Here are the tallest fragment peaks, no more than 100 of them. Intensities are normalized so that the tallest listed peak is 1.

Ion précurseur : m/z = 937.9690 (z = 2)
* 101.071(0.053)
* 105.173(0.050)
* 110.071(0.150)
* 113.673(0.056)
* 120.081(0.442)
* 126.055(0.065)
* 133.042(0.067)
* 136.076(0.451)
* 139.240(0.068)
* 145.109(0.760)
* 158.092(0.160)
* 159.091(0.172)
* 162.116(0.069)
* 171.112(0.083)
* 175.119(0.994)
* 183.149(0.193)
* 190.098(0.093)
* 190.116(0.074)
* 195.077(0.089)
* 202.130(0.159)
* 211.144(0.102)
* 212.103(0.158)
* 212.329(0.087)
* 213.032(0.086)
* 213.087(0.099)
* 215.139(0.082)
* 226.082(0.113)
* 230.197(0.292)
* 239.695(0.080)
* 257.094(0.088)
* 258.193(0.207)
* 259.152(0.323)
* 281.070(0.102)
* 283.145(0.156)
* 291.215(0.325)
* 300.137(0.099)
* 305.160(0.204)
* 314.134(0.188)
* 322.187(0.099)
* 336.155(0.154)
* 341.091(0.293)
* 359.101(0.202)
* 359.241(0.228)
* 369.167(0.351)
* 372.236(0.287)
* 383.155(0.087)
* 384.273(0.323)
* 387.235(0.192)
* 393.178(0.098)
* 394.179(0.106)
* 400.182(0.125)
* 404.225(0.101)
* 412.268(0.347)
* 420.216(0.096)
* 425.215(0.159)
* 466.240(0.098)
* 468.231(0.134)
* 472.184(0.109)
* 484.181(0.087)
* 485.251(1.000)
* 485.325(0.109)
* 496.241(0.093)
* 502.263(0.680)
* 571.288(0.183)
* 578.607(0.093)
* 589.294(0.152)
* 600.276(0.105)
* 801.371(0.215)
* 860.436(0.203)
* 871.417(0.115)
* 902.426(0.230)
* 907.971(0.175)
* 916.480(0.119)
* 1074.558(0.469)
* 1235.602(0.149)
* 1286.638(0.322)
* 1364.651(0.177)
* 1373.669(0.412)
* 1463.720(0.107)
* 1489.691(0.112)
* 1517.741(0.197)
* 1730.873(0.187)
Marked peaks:
- y1 +R, 175.12
- y2 +F, 322.19
- y3 +Y, 485.25
- y4 +D, 600.28
- y6 +LF, 860.44
- y8 +TL, 1074.56
- y10 +PD, 1286.64
- y11 +S, 1373.67
- b1 +[+144.1021]-L, 258.19
- b2 +E, 387.24
- b3 +D, 502.26
- b4 +S, 589.29
- b6 +PD, 801.37
- b7 +T, 902.43
- y1-NH3, 158.09
- y2-NH3, 305.16
- b4-H2O, 571.29
- a1, 230.20
- a2, 359.24
- int PD, 213.09
- int TL, 215.14
- int PDT, 314.13
- imm. F, 120.08
- imm. Y, 136.08
- whole tag, 145.11
Assignment: [+144.1021]-LEDSPDTLLFDYFR [99%]
PTMs: an iTRAQ 4-plex tag on the N-terminus; Chemical formula: C84[13C]3H127N18[15N]O27; Calculated monoisotopic mass: 1873.9220 Da; Precursor mass error: +0.8 ppm; Share of listed intensity explained: 51%; Bonds covered: 11 of 13; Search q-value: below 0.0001; Protein: Serine/threonine/tyrosine interacting-like 1 (Styxl1, Q9DAR2); Neutral mass: 1873.923 Da

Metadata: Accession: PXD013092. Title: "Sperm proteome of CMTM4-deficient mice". The origin of the sample is Mus musculus. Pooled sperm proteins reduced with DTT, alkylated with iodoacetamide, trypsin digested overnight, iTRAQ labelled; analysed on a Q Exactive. The sample: material: sperm; itraq mix: Cmtm4 knockout and wild type. The proteins had been digested by trypsin. Run on Q Exactive.